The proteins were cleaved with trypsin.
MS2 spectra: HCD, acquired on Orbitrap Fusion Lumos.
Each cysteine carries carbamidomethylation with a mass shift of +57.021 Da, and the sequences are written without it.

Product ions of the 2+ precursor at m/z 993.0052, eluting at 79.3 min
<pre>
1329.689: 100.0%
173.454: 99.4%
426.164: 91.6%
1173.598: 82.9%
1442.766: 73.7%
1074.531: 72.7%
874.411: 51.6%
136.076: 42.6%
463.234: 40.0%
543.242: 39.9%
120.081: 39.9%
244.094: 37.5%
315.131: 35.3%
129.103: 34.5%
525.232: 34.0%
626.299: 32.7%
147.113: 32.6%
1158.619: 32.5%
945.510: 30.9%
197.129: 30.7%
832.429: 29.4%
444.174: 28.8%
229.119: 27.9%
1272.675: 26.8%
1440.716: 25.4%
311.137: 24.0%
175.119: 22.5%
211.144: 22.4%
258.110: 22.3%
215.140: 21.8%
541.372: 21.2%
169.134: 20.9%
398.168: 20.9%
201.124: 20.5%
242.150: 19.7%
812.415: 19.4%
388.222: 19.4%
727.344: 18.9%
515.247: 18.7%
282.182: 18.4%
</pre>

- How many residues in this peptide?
  19 residues.

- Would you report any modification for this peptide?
  No, none to report.

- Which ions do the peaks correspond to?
  147.113 is y1, 463.234 is y4, 626.299 is y5, 727.344 is y6, 874.411 is y7, 1074.531 is y9, 1173.598 is y10, 1272.675 is y11, 1329.689 is y12, 1442.766 is y13, 258.110 is b3, 444.174 is b5, 543.242 is b6, 812.415 is b9, 129.103 is y1-H2O, 311.137 is b4-H2O, 426.164 is b5-H2O, 525.232 is b6-H2O, 515.247 is a6, 201.124 is int(SI), 244.094 is int(GAD), 315.131 is int(AGAD), 120.081 is F immonium, 136.076 is Y immonium

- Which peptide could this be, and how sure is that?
  EAGADVLGVVSIFTYGMQK (confidence 0.99)

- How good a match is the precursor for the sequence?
  Since the calculated m/z is 993.0061, the error works out to -0.9 ppm.

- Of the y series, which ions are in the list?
  y1, y4, y5, y6, y7, y9, y10, y11, y12 and y13.